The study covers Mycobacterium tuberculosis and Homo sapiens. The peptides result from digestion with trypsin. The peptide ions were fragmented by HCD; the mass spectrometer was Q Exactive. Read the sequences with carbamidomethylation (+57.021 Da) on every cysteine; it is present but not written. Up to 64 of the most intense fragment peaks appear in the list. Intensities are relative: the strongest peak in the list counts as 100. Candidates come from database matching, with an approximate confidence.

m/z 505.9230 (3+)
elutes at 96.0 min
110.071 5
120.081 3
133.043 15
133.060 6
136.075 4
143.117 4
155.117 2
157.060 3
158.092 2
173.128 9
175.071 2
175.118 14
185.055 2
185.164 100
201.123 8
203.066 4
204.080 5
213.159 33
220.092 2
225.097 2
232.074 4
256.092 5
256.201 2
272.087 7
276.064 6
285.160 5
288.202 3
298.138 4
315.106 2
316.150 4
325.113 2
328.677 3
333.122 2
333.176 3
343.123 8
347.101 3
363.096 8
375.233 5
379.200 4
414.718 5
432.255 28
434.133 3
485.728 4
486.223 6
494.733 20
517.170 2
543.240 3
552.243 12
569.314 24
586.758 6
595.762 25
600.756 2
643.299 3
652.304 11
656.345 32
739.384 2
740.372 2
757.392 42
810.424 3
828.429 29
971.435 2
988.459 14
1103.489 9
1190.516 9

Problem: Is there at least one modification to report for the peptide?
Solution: No, there is none to report.

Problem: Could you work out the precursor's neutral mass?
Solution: 1514.747 Da, obtained as 3 × (m/z − 1.00728).

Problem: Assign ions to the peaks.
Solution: 175.12: y1, 288.20: y2, 375.23: y3, 432.26: y4, 569.31: y5, 285.16: y5++, 656.35: y6, 328.68: y6++, 757.39: y7, 379.20: y7++, 828.43: y8, 414.72: y8++, 988.46: y9, 494.73: y9++, 1103.49: y10, 552.24: y10++, 1190.52: y11, 595.76: y11++, 652.30: y12++, 213.16: b2, 158.09: y1-NH3, 739.38: y7-H2O, 740.37: y7-NH3, 810.42: y8-H2O, 971.44: y9-NH3, 485.73: y9-H2O++, 486.22: y9-NH3++, 543.24: y10-H2O++, 586.76: y11-H2O++, 643.30: y12-H2O++, 185.16: a2, 173.13: internal LS-CO, 175.07: internal SD-CO, 185.06: internal SD-H2O, 201.12: internal LS, 203.07: internal SD, 204.08: internal CA-CO, 225.10: internal SH, 232.07: internal CA, 276.06: internal DC, 298.14: internal LSD-H2O, 316.15: internal LSD, 333.12: internal CAT, 347.10: internal DCA, 363.10: internal SDC, 434.13: internal SDCA, 110.07: immonium H, 133.04: immonium C(cam)

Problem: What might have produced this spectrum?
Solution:
1. LVLSDCATSHGSLR | 0.99

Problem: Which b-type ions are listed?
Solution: b2.